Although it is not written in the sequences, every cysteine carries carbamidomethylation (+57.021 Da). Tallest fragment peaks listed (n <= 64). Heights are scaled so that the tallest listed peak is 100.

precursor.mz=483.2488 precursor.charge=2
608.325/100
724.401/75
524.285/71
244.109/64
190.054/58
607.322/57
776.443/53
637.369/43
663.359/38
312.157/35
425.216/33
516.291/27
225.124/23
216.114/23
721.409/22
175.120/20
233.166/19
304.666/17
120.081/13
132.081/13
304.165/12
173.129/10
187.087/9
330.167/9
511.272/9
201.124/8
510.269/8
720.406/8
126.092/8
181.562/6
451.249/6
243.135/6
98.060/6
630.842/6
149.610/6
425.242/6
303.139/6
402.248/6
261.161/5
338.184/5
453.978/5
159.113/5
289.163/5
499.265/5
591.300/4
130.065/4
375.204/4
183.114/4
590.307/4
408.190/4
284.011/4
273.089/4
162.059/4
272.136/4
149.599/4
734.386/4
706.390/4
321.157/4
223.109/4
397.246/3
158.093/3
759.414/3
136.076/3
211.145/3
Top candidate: (+42.01)-M(+15.99)LFNINR
Match probability: 0.99
Modifications: acetylation on the N-terminus and oxidation on M1 | Formula: C42H68N12O12S | Theoretical neutral mass: 964.4800 Da | Bonds covered: 6 of 6 | Protein: Uncharacterized protein YGR130C (YGR130C, P53278) | Position in protein: 1-7 | Measured neutral mass: 964.483 Da
Identified fragments:
mz,ion
120.081,Imm-F
158.093,y1-NH3
162.059,a1
175.120,y1
190.054,b1
272.136,y2-NH3
289.163,y2
303.139,b2
375.204,internal LFN
402.248,y3
451.249,precursor-CH4SO^2
499.265,y4-NH3
516.291,y4
663.359,y5
759.414,y6-NH3
776.443,y6

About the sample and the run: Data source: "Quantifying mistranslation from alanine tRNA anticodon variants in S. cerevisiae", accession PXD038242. The biological source of the sample is Saccharomyces cerevisiae. Conditions of this sample: material: cells; medium: medium lacking leucine and uracil. The protease used was trypsin. Spectra were acquired by HCD fragmentation; the instrument was Orbitrap Eclipse.